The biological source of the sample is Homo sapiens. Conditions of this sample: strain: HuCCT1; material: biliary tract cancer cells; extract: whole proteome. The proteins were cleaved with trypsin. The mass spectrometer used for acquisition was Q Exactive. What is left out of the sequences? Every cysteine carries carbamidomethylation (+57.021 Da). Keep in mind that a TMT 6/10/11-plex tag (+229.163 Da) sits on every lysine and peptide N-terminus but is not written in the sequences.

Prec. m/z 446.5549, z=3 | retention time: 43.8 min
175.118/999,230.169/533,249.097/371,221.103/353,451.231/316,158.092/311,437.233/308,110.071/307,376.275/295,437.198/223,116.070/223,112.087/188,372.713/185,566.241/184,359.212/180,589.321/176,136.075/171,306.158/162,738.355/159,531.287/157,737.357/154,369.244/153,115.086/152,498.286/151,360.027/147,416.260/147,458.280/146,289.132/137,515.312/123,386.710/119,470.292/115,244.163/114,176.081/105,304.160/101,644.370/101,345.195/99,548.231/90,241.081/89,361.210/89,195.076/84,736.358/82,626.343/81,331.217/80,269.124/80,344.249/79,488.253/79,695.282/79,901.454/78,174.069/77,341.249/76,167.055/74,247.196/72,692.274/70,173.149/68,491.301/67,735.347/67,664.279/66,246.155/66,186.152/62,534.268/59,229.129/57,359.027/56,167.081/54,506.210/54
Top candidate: RQ(+0.98)QEEMMR
ID confidence: 98%
Mods: deamidation on Q2
Precursor error: -0.1 ppm
Matched intensity: 38%
Cleavages seen: 6 of 7
Precursor neutral mass: 1336.643 Da
Marked peaks: 112.087 imm. R-NH3, 158.092 y1-NH3, 175.118 y1, 230.169 tag ion, 289.132 y2-NH3, 306.158 y2, 386.710 b4++, 437.198 y3, 451.231 b5++, 498.286 b2-NH3, 515.312 b2, 548.231 y4-H2O, 566.241 y4, 626.343 b3-NH3, 695.282 y5, 901.454 b5